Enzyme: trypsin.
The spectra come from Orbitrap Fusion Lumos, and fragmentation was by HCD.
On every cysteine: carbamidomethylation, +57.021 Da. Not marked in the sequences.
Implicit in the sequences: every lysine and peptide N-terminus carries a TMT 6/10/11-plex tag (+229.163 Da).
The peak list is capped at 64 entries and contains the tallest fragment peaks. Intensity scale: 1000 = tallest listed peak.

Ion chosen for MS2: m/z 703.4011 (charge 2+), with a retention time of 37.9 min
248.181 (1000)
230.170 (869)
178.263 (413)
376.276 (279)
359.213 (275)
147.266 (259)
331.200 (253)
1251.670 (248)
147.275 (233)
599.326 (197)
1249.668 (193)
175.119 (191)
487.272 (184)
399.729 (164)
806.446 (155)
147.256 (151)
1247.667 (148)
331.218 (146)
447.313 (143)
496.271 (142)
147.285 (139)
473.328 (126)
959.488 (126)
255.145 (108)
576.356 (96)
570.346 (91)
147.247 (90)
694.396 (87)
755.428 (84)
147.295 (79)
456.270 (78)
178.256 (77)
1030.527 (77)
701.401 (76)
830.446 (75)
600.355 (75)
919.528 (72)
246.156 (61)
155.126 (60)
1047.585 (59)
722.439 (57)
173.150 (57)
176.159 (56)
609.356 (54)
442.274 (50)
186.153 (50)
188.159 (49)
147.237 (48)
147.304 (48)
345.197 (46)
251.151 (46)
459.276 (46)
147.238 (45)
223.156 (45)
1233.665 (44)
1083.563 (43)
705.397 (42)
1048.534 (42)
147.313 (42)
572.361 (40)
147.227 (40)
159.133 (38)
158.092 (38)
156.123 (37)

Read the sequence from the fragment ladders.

The neutral mass is 1404.788 Da for the 2+ precursor at m/z 703.4011.

Series: y; read from: C-terminus; start: water plus a proton (19.018):
y1 376.276: +357.258 = K(+229.16)
y2 447.313: +71.037 = A
y3 576.356: +129.043 = E
y4 705.397: +129.041 = E
y5 806.446: +101.049 = T
y6 919.528: +113.082 = L/I
y7 1047.585: +128.057 = Q
Subtracting the last y ion from MH+: 358.21 = E with the terminal +229.16

The b series is read from the N-terminus and starts from a proton (1.007):
b1 359.213: +358.206 = E with the terminal +229.16
b2 487.272: +128.059 = Q
b3 600.355: +113.083 = L/I
b4 701.401: +101.046 = T
b5 830.446: +129.045 = E
b6 959.488: +129.042 = E
b7 1030.527: +71.039 = A
Remaining mass between the last b ion and MH+ - H2O: 357.26 = K(+229.16)

The peptide comes out as EQLTEEAK, calculated mass 1404.787 Da. The ladders do not distinguish L from I.

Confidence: almost certain
Assignments:
230.170 → intact tag
331.218 → a1
359.213 → b1
376.276 → y1
447.313 → y2
459.276 → a2
487.272 → b2
572.361 → a3
576.356 → y3
600.355 → b3
694.396 → parent-H2O++
701.401 → b4
705.397 → y4
806.446 → y5
830.446 → b5
919.528 → y6
959.488 → b6
1030.527 → b7
1047.585 → y7